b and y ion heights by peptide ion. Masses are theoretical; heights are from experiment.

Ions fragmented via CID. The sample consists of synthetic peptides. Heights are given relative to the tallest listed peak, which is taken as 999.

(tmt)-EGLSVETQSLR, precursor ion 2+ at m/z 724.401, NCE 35
288.203	30	y2
359.213	340	b1
375.235	50	y3
416.234	280	b2
503.294	50	y4
516.788	30	y9^2
529.318	390	b3
604.341	859	y5
616.350	440	b4
733.384	150	y6
832.452	200	y7
844.461	999	b6
919.484	569	y8
945.509	220	b7
1032.568	130	y9
1073.568	220	b8
1089.590	679	y10
1160.600	170	b9
1273.684	160	b10

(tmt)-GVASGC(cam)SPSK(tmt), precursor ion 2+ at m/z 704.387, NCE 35
287.192	300	b1
376.276	819	y1
386.260	380	b2
404.215	90	y5^2
432.726	120	y6^2
457.297	330	b3
463.308	140	y2
476.242	100	y7^2
511.761	250	y8^2
544.329	380	b4
560.361	999	y3
561.295	300	y9^2
601.351	340	b5
647.393	549	y4
761.381	190	b6
807.423	260	y5
848.413	420	b7
864.445	410	y6
945.466	90	b8
951.477	400	y7
1022.514	450	y8
1032.498	250	b9
1121.582	160	y9

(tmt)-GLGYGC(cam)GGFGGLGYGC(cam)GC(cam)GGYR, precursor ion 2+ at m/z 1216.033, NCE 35
395.204	20	y3
400.276	160	b2
452.225	70	y4
457.297	260	b3
610.253	10	y11^2
612.256	60	y5
620.361	300	b4
669.277	160	y6
677.382	200	b5
740.808	10	y14^2
769.319	20	y15^2
797.830	10	y16^2
829.308	140	y7
837.413	270	b6
886.329	569	y8
894.434	240	b7
906.356	130	y18^2
951.456	380	b8
987.888	20	y19^2
1016.398	30	y20^2
1049.393	260	y9
1072.940	40	y21^2
1098.524	519	b9
1106.414	999	y10
1155.545	450	b10
1219.498	50	y11
1276.520	360	y12
1325.651	559	b12
1333.541	669	y13
1382.672	350	b13
1480.610	200	y14
1537.631	220	y15
1545.736	410	b14
1594.653	430	y16
1602.757	140	b15
1754.683	160	y17
1762.788	130	b16
1811.705	480	y18
1819.809	50	b17
1974.768	150	y19
1979.840	70	b18